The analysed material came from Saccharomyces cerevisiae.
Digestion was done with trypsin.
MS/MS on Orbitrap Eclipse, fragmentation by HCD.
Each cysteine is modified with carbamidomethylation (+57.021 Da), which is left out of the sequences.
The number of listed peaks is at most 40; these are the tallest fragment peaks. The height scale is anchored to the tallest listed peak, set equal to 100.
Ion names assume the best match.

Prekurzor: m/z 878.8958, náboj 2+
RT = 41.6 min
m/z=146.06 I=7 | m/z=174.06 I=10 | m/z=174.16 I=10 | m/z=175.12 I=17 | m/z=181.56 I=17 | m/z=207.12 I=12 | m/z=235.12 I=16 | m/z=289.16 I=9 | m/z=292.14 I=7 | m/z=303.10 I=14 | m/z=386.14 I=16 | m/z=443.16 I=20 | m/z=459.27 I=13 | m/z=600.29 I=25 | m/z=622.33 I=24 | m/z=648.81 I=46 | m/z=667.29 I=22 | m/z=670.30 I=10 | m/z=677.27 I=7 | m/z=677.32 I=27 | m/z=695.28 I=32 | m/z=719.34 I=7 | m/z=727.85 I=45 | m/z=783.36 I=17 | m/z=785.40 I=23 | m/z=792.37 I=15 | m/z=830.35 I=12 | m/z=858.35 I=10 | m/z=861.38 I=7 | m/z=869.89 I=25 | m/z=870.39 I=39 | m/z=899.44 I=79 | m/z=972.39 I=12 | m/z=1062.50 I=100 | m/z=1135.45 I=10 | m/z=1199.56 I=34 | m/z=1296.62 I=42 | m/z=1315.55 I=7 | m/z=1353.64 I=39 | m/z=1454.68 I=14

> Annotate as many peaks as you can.
175.12 [y1]; 289.16 [y2]; 459.27 [y3]; 622.33 [y4]; 785.40 [y5]; 899.44 [y6]; 1062.50 [y7]; 1199.56 [y8]; 600.29 [y8++]; 1296.62 [y9]; 648.81 [y9++]; 1353.64 [y10]; 677.32 [y10++]; 1454.68 [y11]; 727.85 [y11++]; 792.37 [y12++]; 174.06 [b1]; 303.10 [b2]; 695.28 [b6]; 858.35 [b7]; 972.39 [b8]; 1135.45 [b9]; 719.34 [y11-NH3++]; 783.36 [y12-H2O++]; 386.14 [b3-H2O]; 443.16 [b4-H2O]; 677.27 [b6-H2O]; 146.06 [a1]; 667.29 [a6]; 830.35 [a7]; 869.89 [prec-H2O++]; 870.39 [prec-NH3++]; 207.12 [internal-PH-CO]; 235.12 [internal-PH]; 292.14 [internal-GPH]

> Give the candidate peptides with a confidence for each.
(ac)-METGPHYNYYK(ac)NR (prob. 99%)

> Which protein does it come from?
Arginase (CAR1, P00812), residues 1 to 13.